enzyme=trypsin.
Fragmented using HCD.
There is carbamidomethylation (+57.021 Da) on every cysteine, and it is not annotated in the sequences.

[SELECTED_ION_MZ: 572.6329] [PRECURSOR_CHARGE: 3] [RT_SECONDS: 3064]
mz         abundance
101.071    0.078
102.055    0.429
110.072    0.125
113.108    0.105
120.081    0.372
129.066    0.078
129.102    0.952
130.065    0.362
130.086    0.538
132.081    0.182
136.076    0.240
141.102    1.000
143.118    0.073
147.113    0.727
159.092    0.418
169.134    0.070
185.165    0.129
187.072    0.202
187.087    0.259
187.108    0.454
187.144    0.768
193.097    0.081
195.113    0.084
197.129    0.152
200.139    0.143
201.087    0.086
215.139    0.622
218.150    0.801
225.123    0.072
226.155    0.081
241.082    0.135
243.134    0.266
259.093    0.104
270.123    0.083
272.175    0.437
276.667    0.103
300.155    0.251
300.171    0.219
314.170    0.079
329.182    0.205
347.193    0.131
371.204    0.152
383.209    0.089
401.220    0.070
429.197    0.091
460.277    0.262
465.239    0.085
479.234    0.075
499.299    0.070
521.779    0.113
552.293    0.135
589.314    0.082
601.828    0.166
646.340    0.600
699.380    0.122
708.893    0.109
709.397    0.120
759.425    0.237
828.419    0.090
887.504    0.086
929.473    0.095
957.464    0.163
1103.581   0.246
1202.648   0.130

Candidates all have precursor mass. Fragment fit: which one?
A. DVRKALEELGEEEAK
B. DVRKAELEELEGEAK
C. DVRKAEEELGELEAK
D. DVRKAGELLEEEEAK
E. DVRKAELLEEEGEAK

Answer: C

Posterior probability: 0.99
Fragment annotation: 147.11 -> y1, 218.15 -> y2, 347.19 -> y3, 460.28 -> y4, 589.31 -> y5, 646.34 -> y6, 759.43 -> y7, 371.20 -> b3, 499.30 -> b4, 699.38 -> b6, 828.42 -> b7, 957.46 -> b8, 479.23 -> b8 2+, 129.10 -> y1-H2O, 130.09 -> y1-NH3, 200.14 -> y2-H2O, 329.18 -> y3-H2O, 276.67 -> b5-H2O 2+, 187.11 -> a2, 929.47 -> a8, 300.16 -> ELG internal, 314.17 -> LEA internal, 429.20 -> EELG internal, 102.06 -> imm. E
Likely also present: LWTLVSEQTRVNAAK/3 at m/z 572.65, with 300.17 -> b2, 401.22 -> b3, 887.50 -> y8, 1103.58 -> y10, 1202.65 -> y11